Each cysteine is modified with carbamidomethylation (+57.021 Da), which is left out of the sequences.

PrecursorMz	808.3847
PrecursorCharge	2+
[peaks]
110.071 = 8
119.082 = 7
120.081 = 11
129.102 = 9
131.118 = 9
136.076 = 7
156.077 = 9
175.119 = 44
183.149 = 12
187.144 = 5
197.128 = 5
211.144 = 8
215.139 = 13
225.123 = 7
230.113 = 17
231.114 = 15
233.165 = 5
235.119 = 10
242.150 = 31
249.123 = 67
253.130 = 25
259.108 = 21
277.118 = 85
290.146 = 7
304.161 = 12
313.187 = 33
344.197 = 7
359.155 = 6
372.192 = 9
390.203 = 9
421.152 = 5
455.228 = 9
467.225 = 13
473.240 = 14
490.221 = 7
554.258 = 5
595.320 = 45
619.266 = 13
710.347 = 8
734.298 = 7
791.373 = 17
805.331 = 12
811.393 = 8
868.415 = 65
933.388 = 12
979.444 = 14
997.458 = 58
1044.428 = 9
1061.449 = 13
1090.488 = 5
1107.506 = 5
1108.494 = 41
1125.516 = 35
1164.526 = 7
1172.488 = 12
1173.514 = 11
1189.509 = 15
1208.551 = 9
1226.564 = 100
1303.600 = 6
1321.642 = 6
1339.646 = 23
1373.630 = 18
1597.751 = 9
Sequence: EFITQEGTDKYER
ID confidence: 99%
Other possibilities: none found
Molecular formula: C70H106N18O26 | Calculated mass: 1614.7526 Da | Mass error: +1.4 ppm | Bonds covered: 11 of 12 | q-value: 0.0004 | Residues the ladder does not order: E1-F2
Labelled peaks: y1 = 175.12; y2 = 304.16; y3 = 467.23; y4 = 595.32; y5 = 710.35; y6 = 811.39; y7 = 868.42; y8 = 997.46; y9 = 1125.52; y10 = 1226.56; y11 = 1339.65; b2 = 277.12; b3 = 390.20; y8-H2O = 979.44; y9-H2O = 1107.51; y9-NH3 = 1108.49; y9-H2O++ = 554.26; y10-H2O = 1208.55; y11-H2O = 1321.64; b2-H2O = 259.11; b3-H2O = 372.19; b4-H2O = 473.24; a2 = 249.12; internal IT-CO = 187.14; internal IT-H2O = 197.13; internal IT = 215.14; internal TQ = 230.11; internal TQE = 359.16; immonium F = 120.08; immonium Y = 136.08

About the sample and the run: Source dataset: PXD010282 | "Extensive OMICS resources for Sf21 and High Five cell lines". Organisms in this study: Spodoptera frugiperda and Trichoplusia ni. Recorded for this sample: strain: Sf21; material: cells; extract: tryptic peptides, high pH reversed-phase prefractionated; method: MaxQuant Andromeda peak list, HCD FTMS. Proteolytic enzyme: trypsin. Peaks come from MaxQuant's processed lists, in which most multiply charged fragments are given as 1+.